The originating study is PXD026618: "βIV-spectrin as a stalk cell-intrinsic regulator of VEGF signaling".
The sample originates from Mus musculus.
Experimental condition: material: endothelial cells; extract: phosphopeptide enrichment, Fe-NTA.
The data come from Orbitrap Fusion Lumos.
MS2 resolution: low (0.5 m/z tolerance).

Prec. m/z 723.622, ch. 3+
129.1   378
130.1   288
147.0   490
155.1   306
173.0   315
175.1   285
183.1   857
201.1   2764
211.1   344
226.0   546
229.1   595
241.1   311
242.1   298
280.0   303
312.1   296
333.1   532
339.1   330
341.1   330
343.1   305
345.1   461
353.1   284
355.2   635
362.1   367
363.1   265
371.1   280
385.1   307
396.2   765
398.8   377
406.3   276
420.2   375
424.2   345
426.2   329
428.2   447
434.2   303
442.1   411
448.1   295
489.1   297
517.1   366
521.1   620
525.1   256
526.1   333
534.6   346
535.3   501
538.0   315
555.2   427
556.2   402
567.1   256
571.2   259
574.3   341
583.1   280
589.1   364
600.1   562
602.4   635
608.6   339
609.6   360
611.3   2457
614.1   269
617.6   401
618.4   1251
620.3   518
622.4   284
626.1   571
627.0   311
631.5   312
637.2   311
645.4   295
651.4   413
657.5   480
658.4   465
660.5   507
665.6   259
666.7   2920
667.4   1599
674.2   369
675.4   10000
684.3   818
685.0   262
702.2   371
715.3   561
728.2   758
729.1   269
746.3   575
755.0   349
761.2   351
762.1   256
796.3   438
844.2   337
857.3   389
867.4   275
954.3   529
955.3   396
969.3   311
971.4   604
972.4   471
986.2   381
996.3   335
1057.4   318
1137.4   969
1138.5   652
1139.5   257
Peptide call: GPSEAPQEAEAEEGAT[Phospho]SDGEK
Est. probability: 80%
Runners-up: GPSEAPQEAEAEEGATS[Phospho]DGEK - 20%
These differ only in where the modification sits.
Protein: A-kinase anchor protein 12 (Akap12, Q9WTQ5) | Position in protein: 568-588 | Organism: Mus musculus
Assignments (top candidate): 155.1 is b2, 333.1 is y3, 371.1 is b4, 442.1 is b5, 535.3 is y5, 618.4 is y6-H3PO4, 667.4 is b7, 746.3 is y8-H3PO4, 796.3 is b8, 844.2 is y8, 867.4 is b9, 996.3 is b10